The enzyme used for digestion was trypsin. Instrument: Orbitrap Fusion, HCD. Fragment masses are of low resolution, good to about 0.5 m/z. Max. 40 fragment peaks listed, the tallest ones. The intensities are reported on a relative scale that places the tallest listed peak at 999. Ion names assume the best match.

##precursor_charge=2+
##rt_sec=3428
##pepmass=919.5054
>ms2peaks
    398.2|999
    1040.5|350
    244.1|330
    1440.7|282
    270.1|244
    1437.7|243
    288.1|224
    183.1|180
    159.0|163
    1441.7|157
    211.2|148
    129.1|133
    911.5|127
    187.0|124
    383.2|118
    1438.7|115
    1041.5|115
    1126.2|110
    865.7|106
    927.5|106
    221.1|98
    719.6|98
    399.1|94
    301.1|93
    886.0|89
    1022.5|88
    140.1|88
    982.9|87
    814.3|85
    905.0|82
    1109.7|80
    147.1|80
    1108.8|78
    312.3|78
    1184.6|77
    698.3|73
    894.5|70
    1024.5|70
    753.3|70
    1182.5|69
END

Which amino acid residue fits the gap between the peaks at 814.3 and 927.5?
The match is leucine or isoleucine (L/I): gap 113.2, residue mass 113.1.

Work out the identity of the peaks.
398.2: y4+
244.1: y2+
1440.7: b15+
270.1: b3-H2O+
1437.7: y15+
288.1: b3+
159.0: a2+
1441.7: b15+ isotope
129.1: y1-H2O+
911.5: y9+
187.0: b2+
383.2: b4-H2O+
1438.7: y15+ isotope
927.5: b10+
719.6: y15++
399.1: y4+ isotope
301.1: y3+
814.3: b9+
147.1: y1+
894.5: y9-NH3+
1024.5: y10+
753.3: y7+

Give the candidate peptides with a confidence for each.
SVTLPASSALSANKIPGPQ (confident, 99%)

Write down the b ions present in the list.
b2, b3, b9, b10 and b15.

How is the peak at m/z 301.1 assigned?
The peak at m/z 301.1 is y3+: the last 3 residues (GPQ), charge 1+.

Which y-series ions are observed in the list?
y1, y2, y3, y4, y7, y9, y10 and y15.